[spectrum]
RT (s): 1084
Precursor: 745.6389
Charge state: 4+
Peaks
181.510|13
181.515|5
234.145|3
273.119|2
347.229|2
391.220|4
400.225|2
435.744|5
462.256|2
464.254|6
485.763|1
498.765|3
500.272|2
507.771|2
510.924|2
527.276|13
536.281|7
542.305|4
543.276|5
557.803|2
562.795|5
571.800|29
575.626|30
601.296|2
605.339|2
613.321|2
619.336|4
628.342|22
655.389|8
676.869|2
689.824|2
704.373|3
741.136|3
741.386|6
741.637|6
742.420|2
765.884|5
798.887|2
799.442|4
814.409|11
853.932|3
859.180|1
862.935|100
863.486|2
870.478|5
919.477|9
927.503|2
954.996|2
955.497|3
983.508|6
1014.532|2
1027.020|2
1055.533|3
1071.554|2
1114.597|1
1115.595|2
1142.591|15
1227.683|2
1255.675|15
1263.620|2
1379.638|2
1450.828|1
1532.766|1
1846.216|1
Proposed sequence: RGGSLALSGAGSGALPPPGSRPMSAVADDLSK
Match probability: 90%
Not ruled out: none
Modifications: none
Formula: C125H211N39O43S
Theoretical neutral mass: 2978.5244 Da
Intensity explained: 90%
Cleavages seen: 15 of 31
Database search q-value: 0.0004
Protein match: MDR-like ABC transporter (CHLRE_17g725200v5, A0A2K3CQM8)
Protein's organism: Chlamydomonas reinhardtii
Observed mass: 2978.526 Da
Identified fragments: y17++ 862.935; y17+++ 575.626; b14++ 571.800; b15++ 628.342; b15 1255.675; b14 1142.591; b13-H2O++ 527.276; y16++ 814.409; y18++ 919.477; b7 655.389; b13++ 536.281; precursor-NH3++++ 741.386; b11++ 464.254; precursor-NH3++++ M+1 741.637; y20++ 983.508; y16+++ 543.276; b10 870.478; b10++ 435.744; y15++ 765.884; b14-H2O++ 562.795; b6 542.305; b9-H2O++ 391.220; b9 799.442; b15-H2O++ 619.336; b12-H2O++ 498.765; y22++ 1055.533; y19++ M+1 955.497; precursor-H2O++++ 741.136; y2 234.145; y17-H2O++ 853.932; b11 927.503; b12++ 507.771; b8 742.420; y18+++ 613.321; b13 1071.554; y21++ 1027.020; b16++ 676.869; y4 462.256; b9++ 400.225; y3 347.229; a14 M+1 1115.595; b12 1014.532; a15 1227.683; int(SGAG) 273.119; y19++ 954.996; y15+++ 510.924; a14 1114.597

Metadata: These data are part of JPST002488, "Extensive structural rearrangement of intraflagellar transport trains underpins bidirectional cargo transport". The sample is from Chlamydomonas reinhardtii. Deciliated cilia cross-linked in situ with 1 mM DSSO, acetone precipitated, reduced, alkylated, digested with trypsin/LysC, C18 desalted, fractionated by Superdex 30 size exclusion chromatography; Orbitrap Eclipse LC-MS with FAIMS at several compensation voltages. Sample conditions: strain: CC-4422 (dhc1b-3, mt+); genotype: dhc1b-3 temperature-sensitive dynein-2 heavy chain mutant; material: cilia; treatment: 34 °C for 10 hours, in situ DSSO cross-linking; medium: Tris-acetate-phosphate (TAP); extract: DSSO cross-linked peptides, size exclusion chromatography fraction; fraction: SEC A4. Proteins were digested with trypsin. The peptides were measured on Orbitrap Eclipse.